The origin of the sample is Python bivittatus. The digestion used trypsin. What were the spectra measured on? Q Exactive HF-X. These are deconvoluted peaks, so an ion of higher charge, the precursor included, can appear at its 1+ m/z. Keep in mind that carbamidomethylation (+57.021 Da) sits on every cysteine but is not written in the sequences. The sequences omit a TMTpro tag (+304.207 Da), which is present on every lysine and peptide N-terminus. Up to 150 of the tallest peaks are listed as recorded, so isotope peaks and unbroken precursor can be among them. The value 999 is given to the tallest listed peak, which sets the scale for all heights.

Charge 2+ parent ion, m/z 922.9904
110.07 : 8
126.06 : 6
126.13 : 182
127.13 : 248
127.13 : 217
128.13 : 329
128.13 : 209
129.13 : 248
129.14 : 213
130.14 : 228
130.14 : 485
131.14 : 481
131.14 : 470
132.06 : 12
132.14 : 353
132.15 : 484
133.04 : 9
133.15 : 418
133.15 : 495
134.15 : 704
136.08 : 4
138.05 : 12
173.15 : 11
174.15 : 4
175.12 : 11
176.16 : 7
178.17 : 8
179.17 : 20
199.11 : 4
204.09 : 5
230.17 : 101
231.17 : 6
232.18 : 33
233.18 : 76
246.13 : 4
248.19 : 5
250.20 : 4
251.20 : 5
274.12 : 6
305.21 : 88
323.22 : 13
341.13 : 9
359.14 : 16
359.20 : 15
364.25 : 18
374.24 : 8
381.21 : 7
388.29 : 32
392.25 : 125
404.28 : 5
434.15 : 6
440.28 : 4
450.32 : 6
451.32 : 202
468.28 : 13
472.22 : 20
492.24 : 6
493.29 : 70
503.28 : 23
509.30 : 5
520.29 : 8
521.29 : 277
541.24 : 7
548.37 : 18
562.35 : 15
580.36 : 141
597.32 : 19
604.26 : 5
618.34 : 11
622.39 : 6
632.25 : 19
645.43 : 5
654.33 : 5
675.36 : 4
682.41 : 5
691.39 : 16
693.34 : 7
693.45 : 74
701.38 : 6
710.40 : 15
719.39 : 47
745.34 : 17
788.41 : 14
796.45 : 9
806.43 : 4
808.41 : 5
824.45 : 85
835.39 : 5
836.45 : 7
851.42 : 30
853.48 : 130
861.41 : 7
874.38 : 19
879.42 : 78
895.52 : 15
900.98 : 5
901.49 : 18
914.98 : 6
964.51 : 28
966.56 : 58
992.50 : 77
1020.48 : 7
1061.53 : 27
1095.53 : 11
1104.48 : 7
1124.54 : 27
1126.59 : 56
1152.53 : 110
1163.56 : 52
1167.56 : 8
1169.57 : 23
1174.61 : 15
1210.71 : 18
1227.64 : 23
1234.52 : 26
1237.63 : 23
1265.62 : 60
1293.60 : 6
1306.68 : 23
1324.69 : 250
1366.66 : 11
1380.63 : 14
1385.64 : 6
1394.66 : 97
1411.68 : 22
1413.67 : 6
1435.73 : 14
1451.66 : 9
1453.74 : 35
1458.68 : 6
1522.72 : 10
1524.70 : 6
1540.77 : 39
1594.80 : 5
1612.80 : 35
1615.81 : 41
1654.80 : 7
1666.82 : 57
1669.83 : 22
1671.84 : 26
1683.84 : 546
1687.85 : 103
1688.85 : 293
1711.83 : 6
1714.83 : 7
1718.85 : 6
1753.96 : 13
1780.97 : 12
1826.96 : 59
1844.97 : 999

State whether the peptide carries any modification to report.
No reportable modification.

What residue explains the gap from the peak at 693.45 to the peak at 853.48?
The distance between the peaks is 160.03, which fits the residue mass of cysteine (C) with carbamidomethylation, 160.03.

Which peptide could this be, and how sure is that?
SEPTCLCIEK
Match probability: 99%

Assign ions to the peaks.
tag reporter = 126.13, tag reporter = 127.13, tag reporter = 127.13, tag reporter = 128.13, tag reporter = 128.13, tag reporter = 129.13, tag reporter = 129.14, tag reporter = 130.14, tag reporter = 130.14, tag reporter = 131.14, tag reporter = 131.14, tag reporter = 132.14, tag reporter = 132.15, imm C(cam) = 133.04, tag reporter = 133.15, tag reporter = 133.15, tag reporter = 134.15, cleaved tag = 305.21, int(PTC-H2O) = 341.13, int(PTC) = 359.14, a1 = 364.25, b1 = 392.25, int(CLC) = 434.15, y1 = 451.32, int(PTCL) = 472.22, a2 = 493.29, b2-H2O = 503.28, b2 = 521.29, y2-H2O = 562.35, y2 = 580.36, b3 = 618.34, int(PTCLC) = 632.25, a4 = 691.39, y3 = 693.45, b4-H2O = 701.38, b4 = 719.39, int(PTCLCI) = 745.34, y4-NH3 = 836.45, a5 = 851.42, y4 = 853.48, b5-H2O = 861.41, b5 = 879.42, a6 = 964.51, y5 = 966.56, b6 = 992.50, a7 = 1124.54, y6 = 1126.59, b7 = 1152.53, y7 = 1227.64, a8 = 1237.63, b8 = 1265.62, y8-H2O = 1306.68, y8 = 1324.69, a9 = 1366.66, b9 = 1394.66, y9-H2O = 1435.73, y9 = 1453.74, precursor = 1844.97

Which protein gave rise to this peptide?
Follistatin-related protein 1 (FSTL1, A0A9F2PM68), residues 111 to 120.

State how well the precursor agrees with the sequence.
m/z (calc) = 922.9907; error = -0.4 ppm.

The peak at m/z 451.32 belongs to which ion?
The identity of the m/z 451.32 peak is y1: the last residue (K), charge 1+.